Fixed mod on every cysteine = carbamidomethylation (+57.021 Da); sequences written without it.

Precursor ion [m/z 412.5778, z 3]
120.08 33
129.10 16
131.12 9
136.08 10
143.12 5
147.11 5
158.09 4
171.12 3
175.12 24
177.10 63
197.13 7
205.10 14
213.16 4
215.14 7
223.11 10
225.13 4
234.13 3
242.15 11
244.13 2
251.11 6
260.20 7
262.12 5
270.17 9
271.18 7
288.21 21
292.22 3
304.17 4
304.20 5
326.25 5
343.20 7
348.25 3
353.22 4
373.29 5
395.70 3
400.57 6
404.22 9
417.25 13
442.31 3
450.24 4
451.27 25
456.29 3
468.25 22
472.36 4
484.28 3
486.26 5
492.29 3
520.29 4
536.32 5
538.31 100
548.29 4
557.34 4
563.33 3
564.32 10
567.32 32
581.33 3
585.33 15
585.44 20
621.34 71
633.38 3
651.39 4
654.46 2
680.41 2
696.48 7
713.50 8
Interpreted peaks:
y1: 175.12
y2: 288.21
y3: 451.27
y4: 538.31
y5: 651.39
b4: 486.26
b5: 585.33
y1-NH3: 158.09
y2-NH3: 271.18
y4-H2O: 520.29
y5-H2O: 633.38
b2-H2O: 225.13
b3-H2O: 353.22
b4-H2O: 468.25
b5-H2O: 567.32
b6-H2O: 680.41
a2: 215.14
a5: 557.34
internal VL: 213.16
internal SY-CO: 223.11
internal KD: 244.13
internal SY: 251.11
internal KDV: 343.20
internal IKDV: 456.29
Y immonium: 136.08
First choice: EIKDVLSYLR [near certain]
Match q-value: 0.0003; Order not shown by the fragments: E1-D4

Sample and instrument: Recorded for this sample: material: bacterial cells; medium: meat simulation medium; time: exponential growth phase. For digestion, trypsin was used. Instrument: Q Exactive HF-X, HCD.